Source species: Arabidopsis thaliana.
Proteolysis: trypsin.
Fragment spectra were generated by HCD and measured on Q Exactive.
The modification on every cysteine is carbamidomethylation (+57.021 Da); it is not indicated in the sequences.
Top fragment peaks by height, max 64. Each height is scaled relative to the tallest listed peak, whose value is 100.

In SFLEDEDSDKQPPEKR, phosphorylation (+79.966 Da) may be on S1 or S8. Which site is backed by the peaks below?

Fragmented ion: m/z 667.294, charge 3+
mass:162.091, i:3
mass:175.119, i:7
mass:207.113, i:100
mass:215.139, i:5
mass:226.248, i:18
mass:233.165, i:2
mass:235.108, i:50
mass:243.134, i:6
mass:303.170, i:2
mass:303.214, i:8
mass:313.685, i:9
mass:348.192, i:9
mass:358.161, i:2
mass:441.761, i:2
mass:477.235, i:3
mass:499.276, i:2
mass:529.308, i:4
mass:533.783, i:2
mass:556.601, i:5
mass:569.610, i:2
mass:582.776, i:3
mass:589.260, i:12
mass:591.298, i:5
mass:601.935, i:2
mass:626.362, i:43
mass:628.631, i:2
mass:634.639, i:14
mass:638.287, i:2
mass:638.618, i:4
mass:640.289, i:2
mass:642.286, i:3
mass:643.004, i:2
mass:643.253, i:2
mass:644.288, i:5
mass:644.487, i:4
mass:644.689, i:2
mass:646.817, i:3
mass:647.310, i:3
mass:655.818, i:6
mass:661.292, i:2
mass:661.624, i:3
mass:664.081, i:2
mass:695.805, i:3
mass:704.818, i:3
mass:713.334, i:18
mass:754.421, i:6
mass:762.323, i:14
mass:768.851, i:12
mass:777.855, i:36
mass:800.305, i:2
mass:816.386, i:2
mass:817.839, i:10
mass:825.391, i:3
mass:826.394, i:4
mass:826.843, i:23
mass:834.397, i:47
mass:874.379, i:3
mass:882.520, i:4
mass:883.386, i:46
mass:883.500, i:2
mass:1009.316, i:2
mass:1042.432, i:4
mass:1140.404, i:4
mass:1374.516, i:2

The modified residue is S8: SFLEDEDS(+79.97)DKQPPEKR. Localization to S8 is in line with b2 at 235.108, y13^2 at 826.843 and y14^2 at 883.386; localization to S1 is not.

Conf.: confident
Identified fragments: y1 175.119, a2 207.113, internal LE-CO 215.139, b2 235.108, internal LE 243.134, y2 303.214, y5^2 313.685, b3 348.192, internal LED 358.161, y7^2 441.761, b4 477.235, y8^2 499.276, y4 529.308, y9-H3PO4^2 533.783, y9^2 582.776, y14^3 589.260, y10-H3PO4^2 591.298, y5 626.362, precursor-H3PO4^3 634.639, y15^3 638.287, y15^3 M+1 638.618, y10^2 640.289, y11-H3PO4^2 655.818, precursor-H2O^3 661.292, precursor-NH3^3 661.624, y11-H2O^2 695.805, y12-H3PO4^2 713.334, y6 754.421, y12^2 762.323, y13-H3PO4^2 777.855, y13-H2O^2 817.839, y13^2 826.843, y14-H3PO4^2 834.397, y14-H2O^2 874.379, y7 882.520, y14^2 883.386, b11 1374.516